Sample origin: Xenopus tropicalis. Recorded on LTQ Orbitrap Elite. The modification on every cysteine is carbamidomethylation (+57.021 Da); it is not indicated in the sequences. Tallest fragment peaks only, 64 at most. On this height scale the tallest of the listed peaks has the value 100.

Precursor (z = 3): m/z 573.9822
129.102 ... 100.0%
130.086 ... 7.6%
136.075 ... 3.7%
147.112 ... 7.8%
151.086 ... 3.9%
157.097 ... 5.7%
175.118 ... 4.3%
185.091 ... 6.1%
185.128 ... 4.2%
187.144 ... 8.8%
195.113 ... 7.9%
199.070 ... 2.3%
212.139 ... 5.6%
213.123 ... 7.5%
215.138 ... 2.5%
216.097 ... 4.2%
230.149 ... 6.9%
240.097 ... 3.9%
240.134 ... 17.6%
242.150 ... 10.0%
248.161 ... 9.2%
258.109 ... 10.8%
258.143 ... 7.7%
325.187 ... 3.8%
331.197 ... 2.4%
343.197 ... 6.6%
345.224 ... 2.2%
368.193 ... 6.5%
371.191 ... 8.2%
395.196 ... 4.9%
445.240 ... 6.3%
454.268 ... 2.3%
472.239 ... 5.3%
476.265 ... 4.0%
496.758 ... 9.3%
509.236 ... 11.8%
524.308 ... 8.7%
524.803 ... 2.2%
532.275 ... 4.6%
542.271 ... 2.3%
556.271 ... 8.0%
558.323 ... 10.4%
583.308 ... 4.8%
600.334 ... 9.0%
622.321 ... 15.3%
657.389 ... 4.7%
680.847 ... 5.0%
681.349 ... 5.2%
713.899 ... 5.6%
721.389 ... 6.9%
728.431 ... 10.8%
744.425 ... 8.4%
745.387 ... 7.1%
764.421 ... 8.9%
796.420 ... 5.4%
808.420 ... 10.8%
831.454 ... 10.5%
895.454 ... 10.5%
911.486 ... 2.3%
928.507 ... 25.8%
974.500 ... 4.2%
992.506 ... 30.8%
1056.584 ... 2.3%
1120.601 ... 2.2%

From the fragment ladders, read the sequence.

Converting the precursor at m/z 573.9822 (3+) to neutral mass gives 1718.925 Da.

y series (read from the C-terminus; start 19.018, water plus a proton):
y1 147.112: +128.094 = K
y2 248.161: +101.049 = T
y3 395.196: +147.035 = M(+15.99)
y4 509.236: +114.040 = N
y5 622.321: +113.085 = L/I
y6 721.389: +99.068 = V
y7 808.420: +87.031 = S
y8 895.454: +87.034 = S
y9 992.506: +97.052 = P
y10 1120.601: +128.095 = K
From the end of the y ladder to the whole peptide (MH+): 599.33 = a stretch that the mass alone does not identify

Start at 1.007 (a proton) and follow the b series from the N-terminus:
b2 230.149: +229.142 = a gap that may be K + T (this step gives no order)
b(n) 600.334: +370.185 = a stretch that the mass alone does not identify
b(n) 728.431: +128.097 = K

Putting the steps together: [229.142 Da][370.185 Da]KPSSVLNM[Oxidation]TK. This is not a full sequence. Read L as L or I.

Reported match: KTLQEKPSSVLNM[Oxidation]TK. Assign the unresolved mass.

Gap 229.142 -> KT (229.143)
Gap 370.185 -> LQE (370.185)
The peptide's calculated mass is 1718.924 Da.

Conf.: secure, 99%
Ion assignments: 129.102 -> y1-H2O; 992.506 -> y9; 928.507 -> y9-CH4SO; 622.321 -> y5; 509.236 -> y4; 808.420 -> y7; 728.431 -> b6; 831.454 -> y8-CH4SO; 895.454 -> y8; 558.323 -> y5-CH4SO; 496.758 -> y9 2+; 248.161 -> y2; 600.334 -> b5; 764.421 -> y14-CH4SO 2+; 744.425 -> y7-CH4SO; 371.191 -> int(LQE); 147.112 -> y1; 130.086 -> y1-NH3; 213.123 -> b2-NH3; 721.389 -> y6; 230.149 -> b2; 343.197 -> int(TLQ); 445.240 -> y4-CH4SO; 212.139 -> b2-H2O; 796.420 -> y14 2+; 472.239 -> int(TLQE); 681.349 -> y12-NH3 2+ iso1; 680.847 -> y12-NH3 2+; 395.196 -> y3; 583.308 -> b5-NH3; 657.389 -> y6-CH4SO; 974.500 -> y9-H2O; 325.187 -> int(TLQ-H2O); 331.197 -> y3-CH4SO; 454.268 -> b4-NH3; 1120.601 -> y10